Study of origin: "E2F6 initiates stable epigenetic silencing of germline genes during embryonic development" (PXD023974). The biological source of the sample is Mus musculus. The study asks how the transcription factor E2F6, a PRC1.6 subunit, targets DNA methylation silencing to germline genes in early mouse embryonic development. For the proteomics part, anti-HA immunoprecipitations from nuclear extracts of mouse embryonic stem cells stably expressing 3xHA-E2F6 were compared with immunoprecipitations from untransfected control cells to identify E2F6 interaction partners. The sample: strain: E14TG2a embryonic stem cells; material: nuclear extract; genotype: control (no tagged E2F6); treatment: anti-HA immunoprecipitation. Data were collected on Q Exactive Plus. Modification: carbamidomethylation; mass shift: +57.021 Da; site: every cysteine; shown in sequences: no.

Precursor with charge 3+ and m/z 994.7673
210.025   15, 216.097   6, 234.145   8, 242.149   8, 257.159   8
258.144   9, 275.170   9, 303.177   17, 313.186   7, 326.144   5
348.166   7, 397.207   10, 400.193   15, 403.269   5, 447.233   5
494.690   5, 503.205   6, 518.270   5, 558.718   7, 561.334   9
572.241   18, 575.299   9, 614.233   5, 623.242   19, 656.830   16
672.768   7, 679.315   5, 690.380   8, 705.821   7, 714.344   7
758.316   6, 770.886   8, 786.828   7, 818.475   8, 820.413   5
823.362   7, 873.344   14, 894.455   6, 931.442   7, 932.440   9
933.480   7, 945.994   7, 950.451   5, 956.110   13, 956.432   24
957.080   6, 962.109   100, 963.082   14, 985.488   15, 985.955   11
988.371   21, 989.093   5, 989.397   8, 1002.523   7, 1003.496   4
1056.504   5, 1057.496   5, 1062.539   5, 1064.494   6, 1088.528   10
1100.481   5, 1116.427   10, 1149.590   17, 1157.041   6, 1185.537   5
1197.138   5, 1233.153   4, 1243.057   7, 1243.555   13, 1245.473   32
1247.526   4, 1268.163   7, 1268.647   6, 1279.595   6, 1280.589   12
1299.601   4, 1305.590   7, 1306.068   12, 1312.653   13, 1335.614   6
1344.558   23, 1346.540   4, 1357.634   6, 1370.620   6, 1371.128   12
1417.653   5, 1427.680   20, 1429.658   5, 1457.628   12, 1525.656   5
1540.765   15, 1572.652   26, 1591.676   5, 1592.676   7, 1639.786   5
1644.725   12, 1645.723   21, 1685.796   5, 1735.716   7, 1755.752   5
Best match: GRADGDWDDQEVLDYFS[Phospho]DKESAKQK (confidence 0.99)
Molecular formula: C124H185N34O50P
Calculated monoisotopic mass: 2981.2716 Da
Mass error: +2.8 ppm
Explained intensity: 55%
Bond coverage: 17 of 24
Taxon: Mus musculus
Fragment assignments: {"257.159": "y_2-H2O", "258.144": "y_2-NH3", "275.170": "y_2", "400.193": "b_4", "403.269": "y_3", "494.690": "b_9++", "558.718": "b_10++", "561.334": "y_5", "572.241": "b_6", "575.299": "y_10-H3PO4++", "614.233": "b_11-H2O++", "623.242": "b_11++", "656.830": "y_11-H3PO4++", "672.768": "b_12++", "690.380": "y_6", "705.821": "y_11++", "714.344": "y_12-H3PO4++", "758.316": "b_7", "770.886": "y_13-H3PO4++", "786.828": "b_14++", "818.475": "y_7", "820.413": "y_14-H3PO4++", "873.344": "b_8", "962.109": "prec-H3PO4+++", "988.371": "b_9", "989.093": "prec-NH3+++", "1002.523": "y_9-H3PO4", "1100.481": "y_9", "1116.427": "b_10", "1149.590": "y_10-H3PO4", "1157.041": "y_19-H3PO4++", "1243.057": "y_21-H3PO4++", "1243.555": "y_21-H3PO4++ isotope", "1245.473": "b_11", "1312.653": "y_11-H3PO4", "1344.558": "b_12", "1427.680": "y_12-H3PO4", "1457.628": "b_13", "1525.656": "y_12", "1540.765": "y_13-H3PO4", "1572.652": "b_14", "1735.716": "b_15"}